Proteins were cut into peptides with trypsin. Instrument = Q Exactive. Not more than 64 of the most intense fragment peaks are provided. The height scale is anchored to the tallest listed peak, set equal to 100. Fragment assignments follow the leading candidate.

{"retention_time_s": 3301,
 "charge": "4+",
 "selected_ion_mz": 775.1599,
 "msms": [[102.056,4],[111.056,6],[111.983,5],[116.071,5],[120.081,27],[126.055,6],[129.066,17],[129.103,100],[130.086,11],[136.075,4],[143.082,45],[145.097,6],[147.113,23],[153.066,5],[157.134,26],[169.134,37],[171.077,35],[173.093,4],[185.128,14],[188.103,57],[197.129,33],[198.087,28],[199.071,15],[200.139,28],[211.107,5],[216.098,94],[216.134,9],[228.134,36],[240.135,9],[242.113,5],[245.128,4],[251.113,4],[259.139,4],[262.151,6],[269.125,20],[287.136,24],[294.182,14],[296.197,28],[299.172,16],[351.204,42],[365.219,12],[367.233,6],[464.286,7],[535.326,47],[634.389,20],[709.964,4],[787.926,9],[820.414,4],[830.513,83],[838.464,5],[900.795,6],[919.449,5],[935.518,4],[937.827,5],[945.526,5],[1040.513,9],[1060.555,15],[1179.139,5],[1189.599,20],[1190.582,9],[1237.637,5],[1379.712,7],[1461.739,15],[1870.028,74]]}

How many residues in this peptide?
Number of residues: 29.

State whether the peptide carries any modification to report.
Negative.

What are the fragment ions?
147.113: y(1)+
294.182: y(2)+
351.204: y(3)+
464.286: y(4)+
535.326: y(5)+
634.389: y(6)+
367.233: y(7)++
830.513: y(8)+
945.526: y(9)+
1060.555: y(10)+
1189.599: y(11)+
1461.739: y(14)+
787.926: y(15)++
1870.028: y(18)+
935.518: y(18)++
937.827: y(26)+++
216.098: b(2)+
287.136: b(3)+
129.103: y(1)-H2O+
130.086: y(1)-NH3+
198.087: b(2)-H2O+
199.071: b(2)-NH3+
269.125: b(3)-H2O+
188.103: a(2)+
259.139: a(3)+
145.097: internal-TA-CO
157.134: internal-AL-CO
169.134: internal-PV-CO
173.093: internal-TA
185.128: internal-AL
197.129: internal-PV
200.139: internal-LN-CO
216.134: internal-SK
228.134: internal-LN
296.197: internal-PVV
299.172: internal-ALN
102.056: E immonium
120.081: F immonium

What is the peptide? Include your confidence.
#1 NTALNLDDNEKPVVLGSKEDDPVVALGFK [very high]